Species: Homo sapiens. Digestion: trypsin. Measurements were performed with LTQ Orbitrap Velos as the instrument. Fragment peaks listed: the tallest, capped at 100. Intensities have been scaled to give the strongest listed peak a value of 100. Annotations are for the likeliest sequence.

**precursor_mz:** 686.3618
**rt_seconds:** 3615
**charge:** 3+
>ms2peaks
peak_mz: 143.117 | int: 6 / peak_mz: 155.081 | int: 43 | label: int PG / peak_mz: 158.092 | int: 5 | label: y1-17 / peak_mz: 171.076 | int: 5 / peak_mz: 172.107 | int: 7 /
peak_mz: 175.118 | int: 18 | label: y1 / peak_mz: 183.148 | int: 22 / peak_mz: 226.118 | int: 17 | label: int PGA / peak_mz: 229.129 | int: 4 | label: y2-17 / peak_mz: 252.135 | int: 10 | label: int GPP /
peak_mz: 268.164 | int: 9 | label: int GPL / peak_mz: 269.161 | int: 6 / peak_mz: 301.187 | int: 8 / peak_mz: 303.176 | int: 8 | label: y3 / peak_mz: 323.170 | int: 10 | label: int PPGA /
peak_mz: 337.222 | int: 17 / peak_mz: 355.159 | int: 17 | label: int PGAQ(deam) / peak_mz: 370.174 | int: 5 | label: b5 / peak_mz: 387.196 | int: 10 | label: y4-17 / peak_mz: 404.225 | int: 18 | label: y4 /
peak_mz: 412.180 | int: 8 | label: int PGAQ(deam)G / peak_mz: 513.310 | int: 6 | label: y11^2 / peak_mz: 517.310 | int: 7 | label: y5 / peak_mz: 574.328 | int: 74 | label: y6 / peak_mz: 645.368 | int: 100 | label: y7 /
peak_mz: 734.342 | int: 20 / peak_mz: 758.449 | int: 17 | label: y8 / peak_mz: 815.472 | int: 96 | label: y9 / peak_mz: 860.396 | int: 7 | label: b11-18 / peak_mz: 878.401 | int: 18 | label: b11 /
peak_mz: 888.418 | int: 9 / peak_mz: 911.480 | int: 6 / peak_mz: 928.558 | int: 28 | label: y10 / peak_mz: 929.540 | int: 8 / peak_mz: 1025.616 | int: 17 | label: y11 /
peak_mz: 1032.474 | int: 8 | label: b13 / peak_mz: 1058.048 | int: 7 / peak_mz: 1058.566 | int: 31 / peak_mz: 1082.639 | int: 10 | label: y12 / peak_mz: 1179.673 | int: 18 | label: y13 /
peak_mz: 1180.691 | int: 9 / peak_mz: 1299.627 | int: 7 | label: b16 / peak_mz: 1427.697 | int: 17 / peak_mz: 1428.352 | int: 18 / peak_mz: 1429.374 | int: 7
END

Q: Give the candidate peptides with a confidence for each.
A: GSPGAQ(deam)GPPGAPGPLGIAGITGAR
Confidence: strong

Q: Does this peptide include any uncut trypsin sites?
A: None.

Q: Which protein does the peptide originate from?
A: Collagen alpha-1(III) chain (COL3A1, P02461), residues 933 to 956.

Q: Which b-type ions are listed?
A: b5, b11, b13 and b16.